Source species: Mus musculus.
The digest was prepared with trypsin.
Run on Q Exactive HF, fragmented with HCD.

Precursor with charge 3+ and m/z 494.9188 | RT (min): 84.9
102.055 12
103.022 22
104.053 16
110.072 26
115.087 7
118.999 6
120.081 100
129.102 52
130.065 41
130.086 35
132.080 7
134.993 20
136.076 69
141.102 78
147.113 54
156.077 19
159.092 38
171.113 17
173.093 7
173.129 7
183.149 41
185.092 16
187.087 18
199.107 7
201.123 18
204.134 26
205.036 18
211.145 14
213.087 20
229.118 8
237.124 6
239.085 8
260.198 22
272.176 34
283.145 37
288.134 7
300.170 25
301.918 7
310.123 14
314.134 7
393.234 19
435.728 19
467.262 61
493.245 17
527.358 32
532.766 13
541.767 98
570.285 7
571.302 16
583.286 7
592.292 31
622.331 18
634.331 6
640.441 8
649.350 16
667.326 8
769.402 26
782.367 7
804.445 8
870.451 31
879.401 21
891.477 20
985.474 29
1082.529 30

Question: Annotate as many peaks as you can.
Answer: 147.113 (y1 +K), 204.134 (y2 +G), 622.331 (y5 +FRN(deam)), 769.402 (y6 +F), 870.451 (y7 +T), 435.728 (y7^2), 985.474 (y8 +D), 493.245 (y8^2), 1082.529 (y9 +P), 541.767 (y9^2), 592.292 (y10^2 +T), 300.170 (b2 +IW), 129.102 (y1-H2O), 130.086 (y1-NH3), 532.766 (y9-H2O^2), 583.286 (y10-H2O^2), 272.176 (a2), 171.113 (TP-CO internal), 185.092 (PD-CO internal), 199.107 (TP internal), 213.087 (PD internal), 288.134 (WT internal), 314.134 (TPD internal), 120.081 (imm F), 159.092 (imm W)

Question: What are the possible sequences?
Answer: IWTPDTFFRN(deam)GK
Confidence: 95%